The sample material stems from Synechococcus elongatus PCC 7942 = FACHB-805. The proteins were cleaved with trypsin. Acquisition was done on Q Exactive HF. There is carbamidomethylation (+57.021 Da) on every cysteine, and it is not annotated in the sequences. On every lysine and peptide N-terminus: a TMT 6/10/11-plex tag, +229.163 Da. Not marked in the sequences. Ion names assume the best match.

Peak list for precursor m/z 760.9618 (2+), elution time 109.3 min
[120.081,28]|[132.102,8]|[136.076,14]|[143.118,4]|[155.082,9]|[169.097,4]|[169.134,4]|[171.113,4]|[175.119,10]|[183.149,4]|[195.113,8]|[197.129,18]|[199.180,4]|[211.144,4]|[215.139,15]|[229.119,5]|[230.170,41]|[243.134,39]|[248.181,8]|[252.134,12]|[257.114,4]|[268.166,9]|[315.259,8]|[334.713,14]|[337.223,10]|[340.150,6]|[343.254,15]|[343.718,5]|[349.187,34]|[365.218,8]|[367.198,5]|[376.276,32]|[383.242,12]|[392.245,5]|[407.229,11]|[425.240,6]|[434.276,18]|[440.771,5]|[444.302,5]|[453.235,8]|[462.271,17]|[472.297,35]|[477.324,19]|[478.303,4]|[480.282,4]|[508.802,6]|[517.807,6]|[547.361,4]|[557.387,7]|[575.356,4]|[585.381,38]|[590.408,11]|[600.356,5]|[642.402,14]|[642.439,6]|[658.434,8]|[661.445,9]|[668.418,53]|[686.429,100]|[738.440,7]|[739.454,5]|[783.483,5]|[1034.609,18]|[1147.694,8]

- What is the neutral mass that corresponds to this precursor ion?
  Neutral mass = 2 × (m/z − 1.00728) = 1519.909 Da.

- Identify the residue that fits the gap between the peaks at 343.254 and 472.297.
  Observed 129.043, residue mass 129.043, matched to glutamate (E).

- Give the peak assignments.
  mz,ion
132.102,y1
143.118,internal-GL-CO
155.082,internal-PG
171.113,internal-GL
195.113,internal-PP
197.129,internal-IT-H2O
215.139,internal-IT
230.170,tag ion
243.134,y2-H2O
252.134,internal-PPG
268.166,internal-PGL
315.259,a1
343.254,b1
349.187,internal-PPPG
365.218,internal-PPGL
444.302,a2
462.271,internal-PPPGL
472.297,b2
478.303,internal-PPGLL
557.387,a3
575.356,internal-PPPGLL
585.381,b3
658.434,a4
668.418,b4-H2O
686.429,b4
738.440,y7
783.483,b5
1034.609,b8
1147.694,b9

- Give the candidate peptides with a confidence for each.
  IEITPPPGLLEL
ID confidence: near certain

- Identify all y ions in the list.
  y1 and y7.

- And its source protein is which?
  Ribosome maturation factor RimM (rimM, Q31KY0), residues 171 to 182.

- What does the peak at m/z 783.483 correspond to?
  The peak at m/z 783.483 is assigned to b5, which represents the first 5 residues (IEITP), charge 1+.

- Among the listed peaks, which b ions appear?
  b1, b2, b3, b4, b5, b8 and b9.